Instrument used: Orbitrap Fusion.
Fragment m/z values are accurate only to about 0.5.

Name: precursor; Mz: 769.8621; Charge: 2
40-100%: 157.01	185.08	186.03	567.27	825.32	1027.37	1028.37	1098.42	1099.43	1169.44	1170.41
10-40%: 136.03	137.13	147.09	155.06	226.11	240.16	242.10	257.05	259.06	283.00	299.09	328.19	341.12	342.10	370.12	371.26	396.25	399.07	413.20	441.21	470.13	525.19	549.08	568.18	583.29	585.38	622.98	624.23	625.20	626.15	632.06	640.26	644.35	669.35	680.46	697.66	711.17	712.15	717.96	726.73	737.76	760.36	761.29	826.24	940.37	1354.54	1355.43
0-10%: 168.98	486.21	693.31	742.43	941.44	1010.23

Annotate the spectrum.
137.13: y1-H2O
155.06: y1
157.01: a2
185.08: b2
226.11: y2
242.10: b3
341.12: y3
370.12: b4
413.20: a5 or y8++
441.21: b5
470.13: y4
567.27: y5
568.18: y5 M+1
585.38: y12++
624.23: y6
625.20: y6 M+1
693.31: y7-H2O
711.17: y7
712.15: y7 M+1
825.32: y8
826.24: y8 M+1
940.37: y9
941.44: y9 M+1
1027.37: y10
1028.37: y10 M+1
1098.42: y11
1099.43: y11 M+1
1169.44: y12
1170.41: y12 M+1
1354.54: y14
1355.43: y14 M+1

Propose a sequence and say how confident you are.
ALGQAASDNSGPEDAK(+8.01)
Assignment confidence: confident

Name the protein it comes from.
BOS complex subunit NOMO1 (NOMO1, Q15155), residues 1196 to 1211 (not unique: other genes encoding it, 2).

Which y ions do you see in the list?
y1, y2, y3, y4, y5, y6, y7, y8, y9, y10, y11, y12 and y14.